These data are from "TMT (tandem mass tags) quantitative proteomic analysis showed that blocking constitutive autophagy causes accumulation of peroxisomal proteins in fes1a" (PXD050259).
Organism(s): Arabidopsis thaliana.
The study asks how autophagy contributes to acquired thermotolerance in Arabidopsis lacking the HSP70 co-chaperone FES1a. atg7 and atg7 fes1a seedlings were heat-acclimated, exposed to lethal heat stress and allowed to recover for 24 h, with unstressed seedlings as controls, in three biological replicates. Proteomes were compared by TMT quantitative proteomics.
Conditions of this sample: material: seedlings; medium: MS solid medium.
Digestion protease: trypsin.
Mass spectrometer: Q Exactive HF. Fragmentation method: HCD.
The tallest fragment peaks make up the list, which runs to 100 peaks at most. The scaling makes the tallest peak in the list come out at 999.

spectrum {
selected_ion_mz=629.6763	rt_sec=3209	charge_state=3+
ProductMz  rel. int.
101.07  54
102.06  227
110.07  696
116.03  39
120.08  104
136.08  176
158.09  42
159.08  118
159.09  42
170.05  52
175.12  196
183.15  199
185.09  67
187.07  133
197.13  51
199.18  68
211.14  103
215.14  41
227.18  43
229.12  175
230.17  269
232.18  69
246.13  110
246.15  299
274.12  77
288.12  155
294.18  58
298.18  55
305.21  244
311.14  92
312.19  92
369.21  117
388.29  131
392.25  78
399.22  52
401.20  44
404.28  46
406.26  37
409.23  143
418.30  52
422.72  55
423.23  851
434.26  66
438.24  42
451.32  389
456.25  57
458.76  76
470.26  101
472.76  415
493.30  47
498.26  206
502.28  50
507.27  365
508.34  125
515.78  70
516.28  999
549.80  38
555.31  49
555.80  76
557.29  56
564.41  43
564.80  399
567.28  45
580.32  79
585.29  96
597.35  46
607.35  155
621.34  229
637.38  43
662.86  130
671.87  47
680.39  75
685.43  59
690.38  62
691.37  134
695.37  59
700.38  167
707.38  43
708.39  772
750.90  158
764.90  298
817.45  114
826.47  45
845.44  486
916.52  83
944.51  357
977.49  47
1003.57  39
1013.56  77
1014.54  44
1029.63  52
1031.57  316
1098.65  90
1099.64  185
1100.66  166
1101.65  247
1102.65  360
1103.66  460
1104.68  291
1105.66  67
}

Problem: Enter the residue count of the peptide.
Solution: Peptide length = 15 residues.

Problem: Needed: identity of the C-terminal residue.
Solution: It is asparagine (N).

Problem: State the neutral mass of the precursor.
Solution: From (m/z − 1.00728) × 3 we get 1886.007 Da.

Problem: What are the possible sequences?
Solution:
1. (tmtpro)-STSQHVSPITGEILN, probability 99%

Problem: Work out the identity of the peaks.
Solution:
y2: 246.15
b1: 392.25
b2: 493.30
b3: 580.32
b4: 708.39
b5: 845.44
b5++: 423.23
b6: 944.51
b6++: 472.76
b7++: 516.28
b8++: 564.80
b9++: 621.34
b10++: 671.87
b11++: 700.38
b12++: 764.90
y1-NH3: 116.03
y2-NH3: 229.12
y4-H2O: 470.26
b4-H2O: 690.38
b7-H2O++: 507.27
b8-H2O++: 555.80
b10-H2O++: 662.86
b11-H2O++: 691.37
a4: 680.39
a5: 817.45
a6: 916.52
internal TG: 159.08
internal PI-CO: 183.15
internal SP: 185.09
internal GE: 187.07
internal IT-H2O: 197.13
internal IL-CO: 199.18
internal PI: 211.14
internal IT: 215.14
internal IL: 227.18
internal TGE: 288.12
internal PIT-H2O: 294.18
internal SPI: 298.18
internal PIT: 312.19
internal PITG: 369.21
internal SPIT: 399.22
internal ITGE: 401.20
internal PITGE: 498.26
imm Q: 101.07
imm E: 102.06
imm H: 110.07
cleaved tag: 305.21